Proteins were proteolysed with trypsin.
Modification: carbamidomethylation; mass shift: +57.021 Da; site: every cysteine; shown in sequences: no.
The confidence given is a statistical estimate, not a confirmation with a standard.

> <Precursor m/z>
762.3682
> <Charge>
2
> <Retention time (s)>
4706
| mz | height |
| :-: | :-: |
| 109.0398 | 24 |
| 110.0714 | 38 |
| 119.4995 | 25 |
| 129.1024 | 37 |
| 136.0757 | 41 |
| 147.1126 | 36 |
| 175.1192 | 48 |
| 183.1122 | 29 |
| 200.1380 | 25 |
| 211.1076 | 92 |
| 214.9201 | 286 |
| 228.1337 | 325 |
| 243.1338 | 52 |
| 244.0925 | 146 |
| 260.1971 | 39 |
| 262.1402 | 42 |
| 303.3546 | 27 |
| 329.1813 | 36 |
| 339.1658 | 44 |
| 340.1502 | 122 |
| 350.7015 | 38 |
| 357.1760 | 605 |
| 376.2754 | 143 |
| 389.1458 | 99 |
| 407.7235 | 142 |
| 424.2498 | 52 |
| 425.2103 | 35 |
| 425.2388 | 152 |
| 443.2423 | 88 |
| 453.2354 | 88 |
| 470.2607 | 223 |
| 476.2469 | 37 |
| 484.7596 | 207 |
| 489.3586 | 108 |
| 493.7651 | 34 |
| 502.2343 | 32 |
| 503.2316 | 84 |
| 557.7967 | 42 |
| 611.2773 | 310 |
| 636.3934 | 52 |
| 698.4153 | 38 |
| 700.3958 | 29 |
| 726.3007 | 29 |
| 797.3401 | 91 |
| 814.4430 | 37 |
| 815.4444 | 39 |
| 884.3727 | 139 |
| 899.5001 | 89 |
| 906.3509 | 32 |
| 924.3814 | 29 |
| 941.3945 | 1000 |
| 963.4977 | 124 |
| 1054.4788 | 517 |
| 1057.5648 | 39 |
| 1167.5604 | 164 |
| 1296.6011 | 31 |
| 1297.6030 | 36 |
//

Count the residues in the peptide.
Residue count: 14.

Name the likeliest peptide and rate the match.
LNELIGSADGESYR - 99%

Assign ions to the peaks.
175.1192 → y1
425.2103 → y3
611.2773 → y5
726.3007 → y6
797.3401 → y7
884.3727 → y8
941.3945 → y9
1054.4788 → y10
1167.5604 → y11
1296.6011 → y12
228.1337 → b2
357.1760 → b3
470.2607 → b4
211.1076 → b2-NH3
339.1658 → b3-H2O
340.1502 → b3-NH3
453.2354 → b4-NH3
200.1380 → a2
329.1813 → a3
243.1338 → EL internal
244.0925 → NE internal
136.0757 → imm Y
1297.6030 → y12 13C